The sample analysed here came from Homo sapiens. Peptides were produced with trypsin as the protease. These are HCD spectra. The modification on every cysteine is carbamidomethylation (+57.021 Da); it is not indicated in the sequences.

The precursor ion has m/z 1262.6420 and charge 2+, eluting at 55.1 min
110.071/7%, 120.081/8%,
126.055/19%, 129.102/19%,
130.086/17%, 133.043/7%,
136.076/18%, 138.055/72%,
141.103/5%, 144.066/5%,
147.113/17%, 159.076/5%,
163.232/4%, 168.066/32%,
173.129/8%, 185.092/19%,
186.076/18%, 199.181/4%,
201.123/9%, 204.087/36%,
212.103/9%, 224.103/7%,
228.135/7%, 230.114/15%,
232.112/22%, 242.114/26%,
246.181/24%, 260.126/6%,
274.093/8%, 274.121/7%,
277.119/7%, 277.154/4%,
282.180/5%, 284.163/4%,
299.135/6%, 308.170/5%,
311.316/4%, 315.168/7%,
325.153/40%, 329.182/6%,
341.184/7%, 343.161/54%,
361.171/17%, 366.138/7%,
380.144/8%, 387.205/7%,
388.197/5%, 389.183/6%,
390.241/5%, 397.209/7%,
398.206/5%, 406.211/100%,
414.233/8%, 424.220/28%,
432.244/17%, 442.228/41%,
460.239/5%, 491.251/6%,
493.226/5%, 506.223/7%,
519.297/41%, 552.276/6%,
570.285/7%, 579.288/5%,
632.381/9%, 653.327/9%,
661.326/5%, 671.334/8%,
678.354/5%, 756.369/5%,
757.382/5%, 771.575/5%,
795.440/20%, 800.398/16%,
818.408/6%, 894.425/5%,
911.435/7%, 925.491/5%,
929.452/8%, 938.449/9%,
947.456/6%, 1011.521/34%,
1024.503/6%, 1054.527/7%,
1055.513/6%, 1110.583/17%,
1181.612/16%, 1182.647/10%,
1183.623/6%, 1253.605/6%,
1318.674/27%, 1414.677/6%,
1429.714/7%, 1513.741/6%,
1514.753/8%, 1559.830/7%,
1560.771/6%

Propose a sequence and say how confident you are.
TGTTVQTFELQHAVSEYLLCVK
Confidence in the match: 99%

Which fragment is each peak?
Imm-H = 110.071, Imm-F = 120.081, y1-18 = 129.102, y1-17 = 130.086, Imm-C(cam) = 133.043, Imm-Y = 136.076, y1 = 147.113, b2 = 159.076, TV-28 internal = 173.129, TV internal = 201.123, QT-18 internal = 212.103, VQ internal = 228.135, QT internal = 230.114, b3-18 = 242.114, y2 = 246.181, b3 = 260.126, LC internal = 274.121, FE internal = 277.119, YL internal = 277.154, HAV internal = 308.170, TVQ internal = 329.182, b4-18 = 343.161, b4 = 361.171, SEY internal = 380.144, LLC internal = 387.205, y3-18 = 388.197, y3-17 = 389.183, YLL internal = 390.241, y3 = 406.211, a5 = 432.244, b5-18 = 442.228, b5 = 460.239, TFEL internal = 491.251, SEYL internal = 493.226, QTFE internal = 506.223, y4 = 519.297, b6-18 = 570.285, y5 = 632.381, b7-18 = 671.334, b14^2+ = 757.382, y6 = 795.440, b8-18 = 818.408, b17-17^2+ = 938.449, b9-18 = 947.456, y8 = 1011.521, y17-17^2+ = 1024.503, y9 = 1110.583, y10 = 1181.612, y20^2+ = 1183.623, y11 = 1318.674, b13 = 1414.677, y12-17 = 1429.714, b14 = 1513.741, b14 iso1 = 1514.753, y13 = 1559.830

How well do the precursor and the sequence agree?
Error in ppm: +0.6 (calculated m/z 1262.6412).

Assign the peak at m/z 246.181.
The identity of the m/z 246.181 peak is y2: the last 2 residues (VK), charge 1+.

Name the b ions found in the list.
b2, b3, b4, b5, b13 and b14.